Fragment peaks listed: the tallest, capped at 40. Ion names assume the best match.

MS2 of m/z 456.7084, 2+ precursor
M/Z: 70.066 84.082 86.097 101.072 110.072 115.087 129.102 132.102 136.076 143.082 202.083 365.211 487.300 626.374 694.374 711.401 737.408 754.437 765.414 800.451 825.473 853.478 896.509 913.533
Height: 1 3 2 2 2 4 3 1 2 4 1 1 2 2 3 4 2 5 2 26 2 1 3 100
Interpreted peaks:
84.082,immonium K-NH3
202.083,b2
Candidate peptides:
* SNDTGSGKF (prob. 60%)

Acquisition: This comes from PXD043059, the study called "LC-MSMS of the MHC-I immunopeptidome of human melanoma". The sample derives from Homo sapiens. Experimental condition: extract: MHC class I immunoprecipitated peptides. Enzyme: none (no digestion step). The measurements were made on orbitrap.